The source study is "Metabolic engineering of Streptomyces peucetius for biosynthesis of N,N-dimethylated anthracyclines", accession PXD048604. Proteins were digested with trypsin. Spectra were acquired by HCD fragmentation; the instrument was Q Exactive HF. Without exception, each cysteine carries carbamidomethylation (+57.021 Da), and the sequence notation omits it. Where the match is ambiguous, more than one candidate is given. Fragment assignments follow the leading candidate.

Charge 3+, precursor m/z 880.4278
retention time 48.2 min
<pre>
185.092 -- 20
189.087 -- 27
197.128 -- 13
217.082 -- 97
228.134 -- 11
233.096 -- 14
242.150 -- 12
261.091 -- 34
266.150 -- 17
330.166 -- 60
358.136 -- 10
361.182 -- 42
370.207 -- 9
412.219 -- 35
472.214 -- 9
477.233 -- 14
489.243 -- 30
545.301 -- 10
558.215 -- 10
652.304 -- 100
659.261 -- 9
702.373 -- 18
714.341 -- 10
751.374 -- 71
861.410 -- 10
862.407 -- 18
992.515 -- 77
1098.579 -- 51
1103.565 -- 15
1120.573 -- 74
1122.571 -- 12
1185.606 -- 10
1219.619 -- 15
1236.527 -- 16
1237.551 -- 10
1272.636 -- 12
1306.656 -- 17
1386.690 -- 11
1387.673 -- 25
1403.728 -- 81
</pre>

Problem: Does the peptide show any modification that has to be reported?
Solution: The answer is no.

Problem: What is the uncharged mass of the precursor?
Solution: Mass (neutral) 2638.262 Da, computed as (m/z − 1.00728) × 3.

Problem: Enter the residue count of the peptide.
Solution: It has 23 residues.

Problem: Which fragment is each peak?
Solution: 652.304 [y5+], 217.082 [b2+], 1403.728 [y12+], 992.515 [y8+], 1120.573 [y9+], 751.374 [y6+], 330.166 [b3+], 361.182 [y3+], 412.219 [int. QPSV], 489.243 [y4+], 189.087 [a2+], 185.092 [int. PS], 862.407 [y7-NH3+], 702.373 [y12++], 1236.527 [b11+], 477.233 [b4+], 242.150 [int. QI], 228.134 [int. VQ], 1386.690 [y12-NH3+], 358.136 [int. DNQ], 472.214 [y4-NH3+], 370.207 [int. QIQ]

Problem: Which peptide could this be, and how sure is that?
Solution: SEIFTTAEDNQPSVQIQVYQGER
Est. probability: 99%
Likely interfering peptide: MEIDSSPVEIDELQR, charge 2, m/z 880.92; its peaks: 261.091 [b2+], 545.301 [y4+], 1098.579 [y9+], 1185.606 [y10+], 1272.636 [y11+], 1387.673 [y12+]